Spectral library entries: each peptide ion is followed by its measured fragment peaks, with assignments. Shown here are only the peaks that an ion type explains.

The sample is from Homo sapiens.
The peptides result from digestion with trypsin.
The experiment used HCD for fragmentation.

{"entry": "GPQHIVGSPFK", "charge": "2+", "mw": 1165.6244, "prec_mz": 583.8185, "ms2": {"101.07": [5840, "immonium Q"], "110.07": [4821, "immonium H"], "127.09": [4209, "a2"], "129.10": [10000, "y1-H2O"], "130.09": [4853, "y1-NH3"], "147.11": [9176, "y1"], "155.08": [3728, "b2"], "391.23": [6109, "y3"], "420.20": [2969, "b4"], "442.75": [2677, "y8^2"], "533.29": [5245, "b5"], "632.35": [2537, "b6"], "634.36": [7337, "y6"], "747.44": [6448, "y7"], "884.50": [6582, "y8"]}}
Estimated probability: 99%

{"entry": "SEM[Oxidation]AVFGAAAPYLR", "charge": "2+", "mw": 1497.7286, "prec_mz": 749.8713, "ms2": {"120.08": [865, "immonium F"], "136.08": [721, "immonium Y"], "143.08": [359, "internal AA"], "175.12": [1154, "y1"], "191.09": [324, "internal M[Oxidation]A-CO"], "217.08": [348, "b2"], "219.08": [1145, "internal M[Oxidation]A"], "240.13": [313, "internal AAP"], "288.20": [378, "y2"], "318.15": [1362, "internal M[Oxidation]AV"], "346.11": [372, "b3-H2O"], "364.12": [2256, "b3"], "371.16": [552, "b4-CH4SO"], "407.16": [390, "a4"], "417.14": [651, "b4-H2O"], "435.15": [3687, "b4"], "470.23": [453, "b5-CH4SO"], "506.23": [1111, "a5"], "516.21": [545, "b5-H2O"], "531.30": [602, "y4-NH3"], "534.22": [1141, "b5"], "548.32": [2157, "y4"], "617.29": [266, "b6-CH4SO"], "619.36": [1307, "y5"], "690.39": [1716, "y6"], "761.43": [1187, "y7"], "818.45": [5684, "y8"], "965.52": [10000, "y9"], "1064.59": [1763, "y10"], "1135.63": [1299, "y11"]}}
Estimated probability: 99%

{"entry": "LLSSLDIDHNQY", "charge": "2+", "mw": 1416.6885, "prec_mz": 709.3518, "ms2": {"110.07": [897, "immonium H"], "136.08": [1204, "immonium Y"], "173.13": [635, "internal LS-CO"], "175.07": [427, "internal SS"], "199.18": [10000, "a2"], "201.12": [984, "internal LS"], "227.18": [4143, "b2"], "296.20": [628, "b3-H2O"], "314.21": [765, "b3"], "383.23": [689, "b4-H2O"], "561.24": [1331, "y4"], "676.27": [1116, "y5"], "789.36": [858, "y6"], "904.38": [1703, "y7"], "1017.47": [792, "y8"], "1087.48": [432, "y9-NH3"], "1104.51": [1089, "y9"], "1173.51": [543, "y10-H2O"], "1174.50": [1338, "y10-NH3"], "1191.53": [4624, "y10"], "1304.61": [410, "y11"]}}
Estimated probability: 99%